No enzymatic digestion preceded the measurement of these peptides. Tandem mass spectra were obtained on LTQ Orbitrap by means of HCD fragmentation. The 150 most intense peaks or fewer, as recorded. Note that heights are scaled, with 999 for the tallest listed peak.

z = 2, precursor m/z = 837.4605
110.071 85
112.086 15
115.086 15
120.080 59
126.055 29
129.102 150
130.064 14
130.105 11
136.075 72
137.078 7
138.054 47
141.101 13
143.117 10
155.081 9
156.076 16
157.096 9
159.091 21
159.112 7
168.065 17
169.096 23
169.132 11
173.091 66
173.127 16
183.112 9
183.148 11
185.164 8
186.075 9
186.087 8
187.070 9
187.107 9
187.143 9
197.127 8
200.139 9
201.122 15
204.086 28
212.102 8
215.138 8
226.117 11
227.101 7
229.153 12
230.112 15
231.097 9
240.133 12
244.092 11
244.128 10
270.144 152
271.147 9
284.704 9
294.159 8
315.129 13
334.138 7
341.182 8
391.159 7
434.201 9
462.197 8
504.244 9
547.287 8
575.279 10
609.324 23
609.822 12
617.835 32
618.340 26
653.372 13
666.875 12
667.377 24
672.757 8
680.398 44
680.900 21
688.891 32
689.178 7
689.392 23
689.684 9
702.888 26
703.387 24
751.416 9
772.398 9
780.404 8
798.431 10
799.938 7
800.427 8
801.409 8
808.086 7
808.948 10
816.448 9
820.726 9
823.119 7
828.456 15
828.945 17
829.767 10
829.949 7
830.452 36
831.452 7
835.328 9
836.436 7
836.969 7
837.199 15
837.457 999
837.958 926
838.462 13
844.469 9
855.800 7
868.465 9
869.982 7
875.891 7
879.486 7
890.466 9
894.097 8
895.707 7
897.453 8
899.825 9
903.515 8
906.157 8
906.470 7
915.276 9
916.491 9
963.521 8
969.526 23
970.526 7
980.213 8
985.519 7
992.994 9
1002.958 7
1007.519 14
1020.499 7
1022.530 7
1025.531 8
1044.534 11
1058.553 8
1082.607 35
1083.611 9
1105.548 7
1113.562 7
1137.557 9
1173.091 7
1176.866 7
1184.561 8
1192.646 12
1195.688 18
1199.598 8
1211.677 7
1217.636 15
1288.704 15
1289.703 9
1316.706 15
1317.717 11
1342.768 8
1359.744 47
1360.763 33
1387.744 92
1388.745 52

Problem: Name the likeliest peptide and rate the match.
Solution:
* AGGEFLLRYARVAPPG (99%)

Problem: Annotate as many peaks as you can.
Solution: 173.091 (y2+); 270.144 (y3+); 341.182 (y4+); 830.452 (y8+); 680.398 (y12++); 186.087 (b3+); 315.129 (b4+); 462.197 (b5+); 575.279 (b6+); 844.469 (b8+); 1007.519 (b9+); 617.835 (b11++); 702.888 (b13++); 751.416 (b14++); 799.938 (b15++); 155.081 (y2-H2O+); 969.526 (y9-NH3+); 1082.607 (y10-NH3+); 1195.688 (y11-NH3+); 1342.768 (y12-NH3+); 1217.636 (b11-NH3+); 609.324 (b11-NH3++); 1316.706 (b12-NH3+); 1387.744 (b13-NH3+); 434.201 (a5+); 547.287 (a6+); 828.456 (p-H2O++); 828.945 (p-NH3++); 837.457 (p++); 141.101 (internal AP-CO); 169.096 (internal AP); 187.070 (internal GE); 244.092 (internal GGE); 334.138 (internal GEF); 391.159 (internal GGEF); 112.086 (imm. R-NH3); 120.080 (imm. F); 136.075 (imm. Y); 137.078 (imm. Y iso1); 271.147 (y3+ iso1); 609.822 (b11-NH3++ iso1); 618.340 (b11++ iso1); 680.900 (y12++ iso1); 703.387 (b13++ iso1); 831.452 (y8+ iso1); 837.958 (p++ iso1); 838.462 (p++ iso2); 970.526 (y9-NH3+ iso1); 1083.611 (y10-NH3+ iso1); 1317.717 (b12-NH3+ iso1); 1388.745 (b13-NH3+ iso1)